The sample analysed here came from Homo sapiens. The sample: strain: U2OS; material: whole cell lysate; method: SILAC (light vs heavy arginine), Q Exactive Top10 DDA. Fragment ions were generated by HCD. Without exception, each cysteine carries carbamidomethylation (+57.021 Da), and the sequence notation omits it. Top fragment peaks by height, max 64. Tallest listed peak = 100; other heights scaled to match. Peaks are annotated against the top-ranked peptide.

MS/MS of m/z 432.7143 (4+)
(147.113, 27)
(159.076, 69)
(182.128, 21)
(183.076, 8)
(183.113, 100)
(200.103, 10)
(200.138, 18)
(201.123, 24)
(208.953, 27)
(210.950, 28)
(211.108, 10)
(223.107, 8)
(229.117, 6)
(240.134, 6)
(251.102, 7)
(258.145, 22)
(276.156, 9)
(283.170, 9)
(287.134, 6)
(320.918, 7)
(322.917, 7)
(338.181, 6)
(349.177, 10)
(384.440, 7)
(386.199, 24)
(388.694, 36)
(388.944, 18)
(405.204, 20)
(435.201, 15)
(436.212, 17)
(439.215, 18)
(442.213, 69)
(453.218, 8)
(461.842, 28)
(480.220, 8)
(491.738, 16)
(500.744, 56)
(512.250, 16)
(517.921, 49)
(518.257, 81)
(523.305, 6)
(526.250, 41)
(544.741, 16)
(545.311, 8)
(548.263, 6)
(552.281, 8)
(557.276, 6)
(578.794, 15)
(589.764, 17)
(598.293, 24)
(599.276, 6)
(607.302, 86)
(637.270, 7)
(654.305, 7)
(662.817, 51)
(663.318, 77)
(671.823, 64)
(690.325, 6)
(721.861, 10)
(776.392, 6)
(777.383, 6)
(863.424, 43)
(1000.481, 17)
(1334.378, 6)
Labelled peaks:
147.113 y1
159.076 b2
183.113 SL-H2O internal
200.103 AQ internal
201.123 SL internal
211.108 y3-H2O^2
223.107 SY-CO internal
229.117 VE internal
251.102 SY internal
258.145 y2-H2O
276.156 y2
287.134 b3
338.181 HSL internal
386.199 b4
388.694 y6^2
405.204 y11^3
439.215 y3
491.738 y8-H2O^2
500.744 y8^2
526.250 y4
578.794 y10^2
598.293 y11-H2O^2
607.302 y11^2
662.817 y12-H2O^2
663.318 y12-H2O^2 M+1
671.823 y12^2
776.392 y6
863.424 y7
1000.481 y8
Match: SAQVEGGVHSLHSYEK
Reliability: 99%
Modifications: none | Molecular formula: C74H114N22O26 | Precursor mass error: +0.4 ppm | Explained intensity: 61% | Source protein: Inosine-5'-monophosphate dehydrogenase 2 (IMPDH2, P12268) | Protein's organism: Homo sapiens | Precursor neutral mass: 1726.828 Da | Residues the ladder does not order: S1-A2, G7-V8, L11-H12